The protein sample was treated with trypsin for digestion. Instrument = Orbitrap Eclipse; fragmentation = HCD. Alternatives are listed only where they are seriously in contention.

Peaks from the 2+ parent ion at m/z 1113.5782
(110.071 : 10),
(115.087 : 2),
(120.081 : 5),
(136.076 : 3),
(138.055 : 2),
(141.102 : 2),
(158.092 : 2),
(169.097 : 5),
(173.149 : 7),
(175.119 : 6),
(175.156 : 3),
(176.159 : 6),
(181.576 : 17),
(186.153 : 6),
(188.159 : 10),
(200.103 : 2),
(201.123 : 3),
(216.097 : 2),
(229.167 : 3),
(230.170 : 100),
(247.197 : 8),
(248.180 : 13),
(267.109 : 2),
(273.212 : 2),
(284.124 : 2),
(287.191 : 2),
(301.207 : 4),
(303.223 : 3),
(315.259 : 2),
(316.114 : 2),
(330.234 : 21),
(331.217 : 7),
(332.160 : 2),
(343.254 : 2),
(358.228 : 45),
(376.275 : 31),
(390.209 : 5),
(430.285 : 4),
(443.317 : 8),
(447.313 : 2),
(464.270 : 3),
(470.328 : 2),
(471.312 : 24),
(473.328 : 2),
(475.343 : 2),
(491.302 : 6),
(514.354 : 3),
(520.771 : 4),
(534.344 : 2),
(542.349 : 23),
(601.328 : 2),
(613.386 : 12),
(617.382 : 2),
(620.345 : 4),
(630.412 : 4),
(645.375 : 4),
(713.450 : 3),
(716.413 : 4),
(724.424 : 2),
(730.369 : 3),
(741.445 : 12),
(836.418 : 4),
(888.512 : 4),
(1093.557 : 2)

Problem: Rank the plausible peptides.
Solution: {"(tmt)-QLAAQFMNGSLSEEDK(tmt)": "99%"}

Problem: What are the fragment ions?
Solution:
* 376.275 = y1
* 491.302 = y2
* 620.345 = y3
* 836.418 = y5
* 1093.557 = y8
* 358.228 = b1
* 471.312 = b2
* 542.349 = b3
* 613.386 = b4
* 741.445 = b5
* 888.512 = b6
* 724.424 = b5-NH3
* 330.234 = a1
* 443.317 = a2
* 514.354 = a3
* 713.450 = a5
* 200.103 = internal-AQ
* 201.123 = internal-SL
* 120.081 = immonium F
* 230.170 = tag ion

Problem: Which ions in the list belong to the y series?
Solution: y1, y2, y3, y5 and y8.

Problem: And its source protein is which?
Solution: BH3-interacting domain death agonist (Bid, P70444), residues 108 to 123.

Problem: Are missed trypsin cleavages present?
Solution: No.

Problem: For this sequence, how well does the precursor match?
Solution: m/z calculated: 1113.5775. Resulting error: +0.7 ppm.